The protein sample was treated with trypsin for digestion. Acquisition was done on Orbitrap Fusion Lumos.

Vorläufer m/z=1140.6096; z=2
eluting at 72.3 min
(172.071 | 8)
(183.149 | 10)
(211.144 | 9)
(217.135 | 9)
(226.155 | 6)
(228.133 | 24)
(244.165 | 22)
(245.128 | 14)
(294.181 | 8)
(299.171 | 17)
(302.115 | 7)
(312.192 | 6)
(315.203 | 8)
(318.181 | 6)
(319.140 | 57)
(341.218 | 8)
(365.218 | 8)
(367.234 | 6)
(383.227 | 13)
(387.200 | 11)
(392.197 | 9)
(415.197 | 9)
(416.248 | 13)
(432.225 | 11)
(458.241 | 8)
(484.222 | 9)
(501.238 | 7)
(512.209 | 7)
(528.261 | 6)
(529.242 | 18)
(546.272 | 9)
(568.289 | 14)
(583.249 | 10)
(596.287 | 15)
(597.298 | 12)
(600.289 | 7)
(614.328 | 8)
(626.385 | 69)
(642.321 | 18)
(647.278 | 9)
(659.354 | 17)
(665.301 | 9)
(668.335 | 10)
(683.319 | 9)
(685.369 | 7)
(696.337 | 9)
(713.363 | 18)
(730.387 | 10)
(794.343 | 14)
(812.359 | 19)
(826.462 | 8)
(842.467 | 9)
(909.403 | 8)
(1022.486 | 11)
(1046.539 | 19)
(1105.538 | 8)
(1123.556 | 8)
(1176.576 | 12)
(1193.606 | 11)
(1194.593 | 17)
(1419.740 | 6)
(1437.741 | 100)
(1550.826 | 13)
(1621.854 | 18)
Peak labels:
172.071,b2
183.149,int LP-CO
211.144,int LP
217.135,int PF-CO
226.155,y2-H2O
228.133,int IN
244.165,y2
245.128,int PF
294.181,int PIT-H2O
299.171,int NLA
302.115,b3-NH3
312.192,int PIT
315.203,y3
318.181,int GFI
319.140,b3
341.218,int INL
383.227,int PITA
392.197,int PFF
415.197,b4-NH3
416.248,y4
432.225,b4
528.261,b5-H2O
529.242,b5-NH3
546.272,b5
596.287,int PFFGF
626.385,y6
642.321,b6-NH3
659.354,b6
683.319,int PFFGFS
713.363,b7-NH3
730.387,b7
842.467,y8
1046.539,y10
1176.576,y11-NH3
1193.606,y11
1419.740,y13-H2O
1437.741,y13
1550.826,y14
1621.854,y15
ID: NGFINLALPFFGFSEPITAPK 99%
Calculated monoisotopic mass: 2279.1990 Da; Error: +2.5 ppm; Share of listed intensity explained: 72%; Bonds covered: 14 of 20; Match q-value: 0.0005; Observed mass: 2279.205 Da; Order not fixed by the main ion series: N1-G2, P9-F10, G12-F13, S14-E15, P16-I17, P20-K21